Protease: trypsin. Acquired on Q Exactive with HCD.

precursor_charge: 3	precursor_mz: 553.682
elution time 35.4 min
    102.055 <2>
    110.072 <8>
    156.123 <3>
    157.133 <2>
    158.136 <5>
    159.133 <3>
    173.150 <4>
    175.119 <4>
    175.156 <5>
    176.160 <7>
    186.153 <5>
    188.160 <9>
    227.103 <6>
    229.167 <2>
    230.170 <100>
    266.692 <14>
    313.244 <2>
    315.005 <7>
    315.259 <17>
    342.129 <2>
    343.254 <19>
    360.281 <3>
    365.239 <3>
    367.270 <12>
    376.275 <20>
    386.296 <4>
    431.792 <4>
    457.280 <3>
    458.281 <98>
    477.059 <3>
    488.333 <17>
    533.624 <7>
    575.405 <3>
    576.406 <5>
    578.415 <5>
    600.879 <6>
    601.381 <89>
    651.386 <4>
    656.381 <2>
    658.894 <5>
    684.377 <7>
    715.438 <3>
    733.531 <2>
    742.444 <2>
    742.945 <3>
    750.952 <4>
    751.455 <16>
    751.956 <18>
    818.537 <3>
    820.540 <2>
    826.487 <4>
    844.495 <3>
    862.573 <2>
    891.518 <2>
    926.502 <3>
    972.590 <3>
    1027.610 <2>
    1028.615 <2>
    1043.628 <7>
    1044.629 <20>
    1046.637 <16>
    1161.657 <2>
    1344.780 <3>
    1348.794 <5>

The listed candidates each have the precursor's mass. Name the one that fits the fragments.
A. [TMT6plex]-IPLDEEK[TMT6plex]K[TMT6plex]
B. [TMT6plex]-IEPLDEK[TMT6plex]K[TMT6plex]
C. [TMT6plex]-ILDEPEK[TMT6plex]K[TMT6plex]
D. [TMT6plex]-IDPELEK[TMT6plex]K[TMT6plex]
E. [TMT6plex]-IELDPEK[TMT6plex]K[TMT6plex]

Option D, [TMT6plex]-IDPELEK[TMT6plex]K[TMT6plex]. b and y ions with a match: 8 for A, 8 for B, 8 for C, 12 for D and 8 for E.

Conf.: almost certain, 99%
Labelled peaks: 102.055 immonium E; 227.103 int PE; 230.170 tag ion; 315.259 a1; 342.129 int DPE; 343.254 b1; 367.270 y2++; 376.275 y1; 431.792 y3++; 458.281 b2; 488.333 y4++; 601.381 y6++; 656.381 a4; 658.894 y7++; 684.377 b4; 733.531 y2; 826.487 int PELEK[TMT6plex]; 862.573 y3; 926.502 b6